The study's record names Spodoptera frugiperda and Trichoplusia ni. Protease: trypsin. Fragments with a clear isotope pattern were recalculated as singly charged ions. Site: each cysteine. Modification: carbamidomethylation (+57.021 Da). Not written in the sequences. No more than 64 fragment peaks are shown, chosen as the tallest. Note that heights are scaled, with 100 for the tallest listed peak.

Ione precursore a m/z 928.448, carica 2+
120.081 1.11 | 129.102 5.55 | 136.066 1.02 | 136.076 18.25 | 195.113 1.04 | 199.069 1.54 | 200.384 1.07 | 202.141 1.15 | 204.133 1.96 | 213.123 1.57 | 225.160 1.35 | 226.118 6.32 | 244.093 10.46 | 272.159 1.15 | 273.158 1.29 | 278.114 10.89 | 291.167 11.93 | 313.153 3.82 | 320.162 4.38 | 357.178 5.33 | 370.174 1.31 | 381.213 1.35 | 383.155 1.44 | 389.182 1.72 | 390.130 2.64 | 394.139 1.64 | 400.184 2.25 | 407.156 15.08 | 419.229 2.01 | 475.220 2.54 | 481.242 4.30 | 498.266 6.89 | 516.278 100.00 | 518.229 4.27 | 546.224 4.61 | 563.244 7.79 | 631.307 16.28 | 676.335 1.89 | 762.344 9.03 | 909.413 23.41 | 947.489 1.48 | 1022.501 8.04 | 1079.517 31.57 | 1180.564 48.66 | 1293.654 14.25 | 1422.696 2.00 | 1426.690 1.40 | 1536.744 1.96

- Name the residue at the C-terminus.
  Lysine (K).

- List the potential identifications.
  1. GVYNEITGLFMDPQSGK	0.99

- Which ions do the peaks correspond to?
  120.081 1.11 [imm(F)] | 129.102 5.55 [a2] | 136.066 1.02 [n/a] | 136.076 18.25 [imm(Y)] | 195.113 1.04 [n/a] | 199.069 1.54 [n/a] | 200.384 1.07 [n/a] | 202.141 1.15 [n/a] | 204.133 1.96 [y2] | 213.123 1.57 [n/a] | 225.160 1.35 [n/a] | 226.118 6.32 [internal PQ] | 244.093 10.46 [internal NE] | 272.159 1.15 [internal ITG] | 273.158 1.29 [y3-H2O] | 278.114 10.89 [internal YN] | 291.167 11.93 [y3] | 313.153 3.82 [internal PQS] | 320.162 4.38 [b3] | 357.178 5.33 [internal NEI] | 370.174 1.31 [internal PQSG] | 381.213 1.35 [n/a] | 383.155 1.44 [n/a] | 389.182 1.72 [n/a] | 390.130 2.64 [n/a] | 394.139 1.64 [n/a] | 400.184 2.25 [n/a] | 407.156 15.08 [internal YNE] | 419.229 2.01 [y4] | 475.220 2.54 [n/a] | 481.242 4.30 [n/a] | 498.266 6.89 [y5-H2O] | 516.278 100.00 [y5] | 518.229 4.27 [n/a] | 546.224 4.61 [b5-NH3] | 563.244 7.79 [b5] | 631.307 16.28 [y6] | 676.335 1.89 [b6] | 762.344 9.03 [y7] | 909.413 23.41 [y8] | 947.489 1.48 [b9] | 1022.501 8.04 [y9] | 1079.517 31.57 [y10] | 1180.564 48.66 [y11] | 1293.654 14.25 [y12] | 1422.696 2.00 [y13] | 1426.690 1.40 [n/a] | 1536.744 1.96 [y14]